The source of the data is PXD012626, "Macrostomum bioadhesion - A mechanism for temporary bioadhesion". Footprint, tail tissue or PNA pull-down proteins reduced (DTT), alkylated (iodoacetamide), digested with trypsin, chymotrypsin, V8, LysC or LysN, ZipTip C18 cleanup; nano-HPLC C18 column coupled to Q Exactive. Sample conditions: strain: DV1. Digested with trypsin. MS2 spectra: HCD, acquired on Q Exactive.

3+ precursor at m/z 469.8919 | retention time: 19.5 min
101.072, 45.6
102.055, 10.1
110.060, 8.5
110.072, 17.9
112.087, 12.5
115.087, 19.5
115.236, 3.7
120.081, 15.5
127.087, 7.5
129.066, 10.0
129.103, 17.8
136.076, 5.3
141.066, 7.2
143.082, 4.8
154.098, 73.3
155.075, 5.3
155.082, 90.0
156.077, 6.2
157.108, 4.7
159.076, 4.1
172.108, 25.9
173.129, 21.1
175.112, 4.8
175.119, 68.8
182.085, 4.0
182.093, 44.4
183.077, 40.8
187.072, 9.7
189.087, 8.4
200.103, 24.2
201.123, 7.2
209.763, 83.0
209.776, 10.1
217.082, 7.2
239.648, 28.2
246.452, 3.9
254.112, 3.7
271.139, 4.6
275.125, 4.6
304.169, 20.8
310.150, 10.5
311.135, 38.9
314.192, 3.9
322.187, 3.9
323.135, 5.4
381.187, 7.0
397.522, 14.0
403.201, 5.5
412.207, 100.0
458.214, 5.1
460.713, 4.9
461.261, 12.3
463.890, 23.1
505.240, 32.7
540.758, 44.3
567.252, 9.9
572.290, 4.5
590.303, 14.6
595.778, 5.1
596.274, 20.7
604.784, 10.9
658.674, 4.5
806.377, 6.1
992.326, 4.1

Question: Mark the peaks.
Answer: y(6)++ = 412.21, y(1)+ = 175.12, a(1)+ = 101.07, b(2)-H2O+ = 182.09, y(9)++ = 540.76, b(2)-NH3+ = 183.08, b(3)-NH3+ = 311.14, y(8)++ = 505.24, y(3)++ = 239.65, a(2)+ = 172.11, b(2)+ = 200.10, p-H2O+++ = 463.89, y(4)++ = 304.17, y(10)-NH3++ = 596.27, internal AA-CO = 115.09, Imm-F = 120.08, y(4)-NH3+ = 590.30, Imm-R-NH3 = 112.09, y(3)-NH3+ = 461.26, y(10)++ = 604.78, b(3)-H2O+ = 310.15, Imm-E = 102.06, b(6)-H2O+ = 567.25, internal AD = 187.07, internal SE-CO = 189.09, internal SE = 217.08, b(4)-H2O+ = 381.19, y(6)-NH3+ = 806.38, y(6)-H2O++ = 403.20, y(10)-H2O++ = 595.78, y(7)-H2O++ = 460.71, internal AA = 143.08, y(1)-H2O+ = 157.11, internal AQA = 271.14, internal AD-CO = 159.08, y(2)-NH3+ = 314.19

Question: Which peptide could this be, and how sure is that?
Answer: QAQAADSEEFRR [very high]

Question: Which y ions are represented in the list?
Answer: y1, y3, y4, y6, y8, y9 and y10.